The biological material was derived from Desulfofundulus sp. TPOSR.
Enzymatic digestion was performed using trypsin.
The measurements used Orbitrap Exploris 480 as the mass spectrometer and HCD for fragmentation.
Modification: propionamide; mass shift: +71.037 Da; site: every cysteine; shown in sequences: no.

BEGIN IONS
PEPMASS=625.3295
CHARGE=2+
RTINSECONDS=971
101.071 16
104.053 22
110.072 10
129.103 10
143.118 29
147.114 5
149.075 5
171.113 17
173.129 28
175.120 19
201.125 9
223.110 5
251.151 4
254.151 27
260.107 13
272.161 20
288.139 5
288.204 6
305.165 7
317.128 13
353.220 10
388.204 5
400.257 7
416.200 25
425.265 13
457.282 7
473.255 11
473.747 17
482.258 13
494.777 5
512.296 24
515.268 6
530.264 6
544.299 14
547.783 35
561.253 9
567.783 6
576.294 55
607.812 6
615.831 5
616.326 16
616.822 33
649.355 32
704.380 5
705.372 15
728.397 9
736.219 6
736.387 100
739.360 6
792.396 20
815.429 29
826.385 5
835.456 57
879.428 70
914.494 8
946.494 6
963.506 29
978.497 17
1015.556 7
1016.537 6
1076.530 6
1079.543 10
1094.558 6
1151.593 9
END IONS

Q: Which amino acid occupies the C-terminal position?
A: K = lysine.

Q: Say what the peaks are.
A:
104.053 immonium M
129.103 y1-H2O
143.118 a2
147.114 y1
171.113 b2
254.151 b3-H2O
272.161 b3
353.220 b4-H2O
400.257 y4
457.282 y5
616.326 prec-H2O^2
616.822 prec-NH3^2
705.372 y7
728.397 y8-CH4SO
792.396 y8
815.429 y9-CH4SO
879.428 y9
914.494 y10-CH4SO
978.497 y10
1079.543 y11

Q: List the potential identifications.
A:
1. GITVSSTM(ox)GPGVK: 99%

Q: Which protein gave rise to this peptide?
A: Large ribosomal subunit protein uL1 (rplA, A0A1M6LZI2, Desulfofundulus thermosubterraneus), residues 212 to 224.

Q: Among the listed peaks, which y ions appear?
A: y1, y4, y5, y7, y8, y9, y10 and y11.